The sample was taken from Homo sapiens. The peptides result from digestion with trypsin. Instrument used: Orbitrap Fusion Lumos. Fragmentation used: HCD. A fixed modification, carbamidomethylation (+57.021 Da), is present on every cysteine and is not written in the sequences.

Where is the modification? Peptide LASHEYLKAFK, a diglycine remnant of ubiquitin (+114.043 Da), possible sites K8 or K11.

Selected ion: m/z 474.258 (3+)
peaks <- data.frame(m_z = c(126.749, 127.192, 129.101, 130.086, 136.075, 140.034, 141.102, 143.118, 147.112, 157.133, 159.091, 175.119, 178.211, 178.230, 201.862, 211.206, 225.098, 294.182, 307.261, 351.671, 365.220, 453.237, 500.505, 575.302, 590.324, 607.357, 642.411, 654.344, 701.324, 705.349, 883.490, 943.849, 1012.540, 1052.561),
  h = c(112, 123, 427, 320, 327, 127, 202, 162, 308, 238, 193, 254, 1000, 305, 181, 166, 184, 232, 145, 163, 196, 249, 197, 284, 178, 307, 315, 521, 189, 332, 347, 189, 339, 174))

With the modification at K8, the peptide reads LASHEYLK(+114.04)AFK. The assignment to K8 agrees with y(1)+ at 147.112, y(2)+ at 294.182 and y(3)+ at 365.220, while the assignment to K11 does not.

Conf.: 0.99
What each peak is:
654.34 → y(10)++
129.10 → y(1)-H2O+
883.49 → y(6)+
1012.54 → y(7)+
136.08 → Imm-Y
130.09 → y(1)-NH3+
147.11 → y(1)+
607.36 → y(4)+
575.30 → y(8)++
157.13 → a(2)+
294.18 → y(2)+
365.22 → y(3)+
701.32 → b(6)+
225.10 → int SH
590.32 → y(4)-NH3+